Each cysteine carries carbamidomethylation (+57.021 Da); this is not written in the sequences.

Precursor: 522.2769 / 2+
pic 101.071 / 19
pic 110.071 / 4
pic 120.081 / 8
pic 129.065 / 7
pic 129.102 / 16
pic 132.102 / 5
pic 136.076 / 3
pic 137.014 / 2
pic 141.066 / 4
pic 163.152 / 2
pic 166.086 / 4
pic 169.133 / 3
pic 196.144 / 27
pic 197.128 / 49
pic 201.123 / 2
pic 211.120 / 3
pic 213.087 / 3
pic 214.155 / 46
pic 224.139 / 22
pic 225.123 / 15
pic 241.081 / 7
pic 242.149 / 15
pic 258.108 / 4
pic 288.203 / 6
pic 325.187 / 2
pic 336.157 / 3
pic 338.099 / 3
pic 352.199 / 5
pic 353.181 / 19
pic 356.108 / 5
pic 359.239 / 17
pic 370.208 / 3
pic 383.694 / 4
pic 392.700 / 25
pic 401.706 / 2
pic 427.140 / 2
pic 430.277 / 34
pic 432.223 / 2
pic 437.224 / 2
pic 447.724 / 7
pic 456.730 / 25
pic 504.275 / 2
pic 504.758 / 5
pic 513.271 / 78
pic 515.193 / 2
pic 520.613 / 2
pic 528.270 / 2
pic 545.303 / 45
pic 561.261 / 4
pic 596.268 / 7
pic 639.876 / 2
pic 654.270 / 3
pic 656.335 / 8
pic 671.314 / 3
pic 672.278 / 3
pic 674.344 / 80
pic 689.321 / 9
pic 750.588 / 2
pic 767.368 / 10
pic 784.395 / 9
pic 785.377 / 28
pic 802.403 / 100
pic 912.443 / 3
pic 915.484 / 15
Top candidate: QLQEDAARL - near certain, 99%
Modifications: none | Formula: C43H74N14O16 | Mass error: -1.4 ppm | Share of listed intensity explained: 75% | Precursor neutral mass: 1042.539 Da
Annotated peaks:
pic 101.071 / 19 a1
pic 110.071 / 4 n/a
pic 120.081 / 8 n/a
pic 129.065 / 7 n/a
pic 129.102 / 16 n/a
pic 132.102 / 5 y1
pic 136.076 / 3 n/a
pic 137.014 / 2 n/a
pic 141.066 / 4 n/a
pic 163.152 / 2 n/a
pic 166.086 / 4 n/a
pic 169.133 / 3 n/a
pic 196.144 / 27 n/a
pic 197.128 / 49 n/a
pic 201.123 / 2 n/a
pic 211.120 / 3 n/a
pic 213.087 / 3 n/a
pic 214.155 / 46 a2
pic 224.139 / 22 b2-18
pic 225.123 / 15 b2-17
pic 241.081 / 7 n/a
pic 242.149 / 15 b2
pic 258.108 / 4 internal QE
pic 288.203 / 6 y2
pic 325.187 / 2 n/a
pic 336.157 / 3 n/a
pic 338.099 / 3 n/a
pic 352.199 / 5 b3-18
pic 353.181 / 19 b3-17
pic 356.108 / 5 n/a
pic 359.239 / 17 y3
pic 370.208 / 3 b3
pic 383.694 / 4 n/a
pic 392.700 / 25 y7-18(2+)
pic 401.706 / 2 y7(2+)
pic 427.140 / 2 n/a
pic 430.277 / 34 y4
pic 432.223 / 2 n/a
pic 437.224 / 2 n/a
pic 447.724 / 7 b8-18(2+)
pic 456.730 / 25 b8(2+)
pic 504.275 / 2 n/a
pic 504.758 / 5 n/a
pic 513.271 / 78 p-18(2+)
pic 515.193 / 2 n/a
pic 520.613 / 2 n/a
pic 528.270 / 2 n/a
pic 545.303 / 45 y5
pic 561.261 / 4 n/a
pic 596.268 / 7 b5-18
pic 639.876 / 2 n/a
pic 654.270 / 3 n/a
pic 656.335 / 8 y6-18
pic 671.314 / 3 n/a
pic 672.278 / 3 n/a
pic 674.344 / 80 y6
pic 689.321 / 9 n/a
pic 750.588 / 2 n/a
pic 767.368 / 10 n/a
pic 784.395 / 9 y7-18
pic 785.377 / 28 y7-17
pic 802.403 / 100 y7
pic 912.443 / 3 b8
pic 915.484 / 15 y8

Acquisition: Sample from Homo sapiens. The fragmentation method was HCD.